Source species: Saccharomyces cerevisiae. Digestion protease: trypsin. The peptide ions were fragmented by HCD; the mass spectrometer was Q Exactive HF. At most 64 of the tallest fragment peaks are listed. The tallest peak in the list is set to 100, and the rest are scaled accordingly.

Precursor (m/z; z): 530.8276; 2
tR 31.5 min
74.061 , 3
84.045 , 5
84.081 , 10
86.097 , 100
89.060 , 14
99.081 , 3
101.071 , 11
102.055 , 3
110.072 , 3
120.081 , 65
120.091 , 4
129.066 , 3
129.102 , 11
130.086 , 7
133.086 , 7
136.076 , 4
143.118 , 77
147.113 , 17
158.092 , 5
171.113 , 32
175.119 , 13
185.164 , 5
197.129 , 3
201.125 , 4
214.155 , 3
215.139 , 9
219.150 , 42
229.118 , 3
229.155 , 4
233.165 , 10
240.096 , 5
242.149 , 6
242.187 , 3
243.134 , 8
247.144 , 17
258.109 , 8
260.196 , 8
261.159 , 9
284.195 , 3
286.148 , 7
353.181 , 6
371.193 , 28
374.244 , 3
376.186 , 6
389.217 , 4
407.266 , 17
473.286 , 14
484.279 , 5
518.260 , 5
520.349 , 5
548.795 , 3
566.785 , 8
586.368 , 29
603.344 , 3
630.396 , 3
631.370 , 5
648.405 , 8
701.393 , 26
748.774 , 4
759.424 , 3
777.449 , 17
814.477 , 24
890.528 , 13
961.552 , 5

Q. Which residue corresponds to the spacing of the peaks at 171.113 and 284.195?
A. The residue matching the gap of 113.082 is leucine or isoleucine (L/I), residue mass 113.084.

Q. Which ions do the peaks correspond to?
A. 86.097 is imm. L/I | 143.118 is a2 | 120.081 is imm. F | 171.113 is b2 | 371.193 is int(IEQ) | 407.266 is y3 | 777.449 is y6 | 147.113 is y1 | 890.528 is y7 | 101.071 is imm. Q | 129.102 is y1-H2O | 84.081 is imm. K-NH3 | 233.165 is int(IF-CO) | 215.139 is int(IE-CO) | 261.159 is int(IF) | 243.134 is int(IE) | 260.196 is y2 | 258.109 is int(EQ) | 648.405 is y5 | 130.086 is y1-NH3 | 242.149 is int(QI) | 353.181 is int(IEQ-H2O) | 520.349 is y4 | 518.260 is int(EQIF) | 84.045 is imm. E-H2O | 484.279 is int(IEQI) | 240.096 is int(EQ-H2O) | 631.370 is y5-NH3 | 389.217 is int(QIF) | 284.195 is b3 | 102.055 is imm. E | 242.187 is y2-H2O | 374.244 is int(IFL) | 214.155 is int(QI-CO)

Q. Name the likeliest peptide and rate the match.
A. {"AVIEQIFLK": "90%"}

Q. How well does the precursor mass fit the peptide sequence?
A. Theoretical m/z = 530.8237, thus error = +7.4 ppm.